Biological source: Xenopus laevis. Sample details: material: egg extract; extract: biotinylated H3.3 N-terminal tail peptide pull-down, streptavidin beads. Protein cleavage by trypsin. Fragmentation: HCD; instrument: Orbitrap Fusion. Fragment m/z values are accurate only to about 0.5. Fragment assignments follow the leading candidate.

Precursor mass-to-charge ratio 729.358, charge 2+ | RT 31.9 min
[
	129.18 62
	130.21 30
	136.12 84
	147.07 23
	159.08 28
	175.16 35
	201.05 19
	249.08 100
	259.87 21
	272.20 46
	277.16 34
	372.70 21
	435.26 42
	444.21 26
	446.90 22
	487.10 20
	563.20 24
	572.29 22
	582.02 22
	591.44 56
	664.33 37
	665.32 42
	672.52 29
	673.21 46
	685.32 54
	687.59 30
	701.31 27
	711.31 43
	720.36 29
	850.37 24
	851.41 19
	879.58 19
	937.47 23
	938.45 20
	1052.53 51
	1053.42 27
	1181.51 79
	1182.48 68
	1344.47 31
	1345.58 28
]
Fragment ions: y1 (175.16), y2 (272.20), y3 (435.26), y4 (563.20), y5 (664.33), y6 (850.37), y7 (937.47), y8 (1052.53), y9 (1181.51), y9++ (591.44), y10 (1344.47), y10++ (673.21), b2 (277.16), a2 (249.08), parent-H2O++ (720.36), immonium Y (136.12), immonium W (159.08), y8 M+1 (1053.42), y9 M+1 (1182.48), y10 M+1 (1345.58)
Sequence: IYEDSWTKYPR
Certainty: firm, 99%
Mods: none
Molecular formula: C68H96N16O20
Calculated mass: 1456.6987 Da
Intensity explained: 61%
Neutral mass: 1456.701 Da
Residues whose order the peaks leave open: none